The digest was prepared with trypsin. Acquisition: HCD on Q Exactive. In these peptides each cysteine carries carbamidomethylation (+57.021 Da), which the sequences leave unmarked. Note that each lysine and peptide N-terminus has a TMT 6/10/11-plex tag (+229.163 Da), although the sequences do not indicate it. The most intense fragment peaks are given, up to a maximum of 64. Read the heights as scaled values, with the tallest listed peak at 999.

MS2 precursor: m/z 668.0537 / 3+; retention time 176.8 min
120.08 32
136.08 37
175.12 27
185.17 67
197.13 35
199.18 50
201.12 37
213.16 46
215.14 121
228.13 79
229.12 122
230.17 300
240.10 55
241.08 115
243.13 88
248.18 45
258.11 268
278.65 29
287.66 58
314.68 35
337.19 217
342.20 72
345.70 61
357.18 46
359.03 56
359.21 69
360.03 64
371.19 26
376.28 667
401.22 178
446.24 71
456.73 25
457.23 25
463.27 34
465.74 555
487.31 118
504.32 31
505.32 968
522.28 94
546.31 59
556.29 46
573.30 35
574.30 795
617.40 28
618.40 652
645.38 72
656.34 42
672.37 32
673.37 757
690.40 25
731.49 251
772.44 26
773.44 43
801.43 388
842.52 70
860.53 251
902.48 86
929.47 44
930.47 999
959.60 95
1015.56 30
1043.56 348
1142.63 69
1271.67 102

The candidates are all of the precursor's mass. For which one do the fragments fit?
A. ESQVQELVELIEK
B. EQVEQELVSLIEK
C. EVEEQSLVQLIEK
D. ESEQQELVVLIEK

A, i.e. ESQVQELVELIEK. Matching the b and y ions to the spectrum gives 15 for A, 6 for B, 6 for C and 7 for D.

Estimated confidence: 0.99
Labelled peaks:
ion	m/z
int. LV-CO	185.17
int. VE-CO	201.12
int. LV	213.16
int. EL-CO	215.14
int. QV	228.13
int. VE	229.12
tag ion	230.17
int. QE-H2O	240.10
int. EL	243.13
int. QE	258.11
int. ELV	342.20
int. VQE	357.18
b1	359.21
int. QEL	371.19
y1	376.28
b2	446.24
y2-H2O	487.31
y2	505.32
a3	546.31
b3-H2O	556.29
b3	574.30
y3	618.40
a4	645.38
b4-NH3	656.34
b4	673.37
y4	731.49
a5	773.44
b5	801.43
y5-H2O	842.52
y5	860.53
a6	902.48
b6	930.47
y6	959.60
a7	1015.56
b7	1043.56
b8	1142.63
b9	1271.67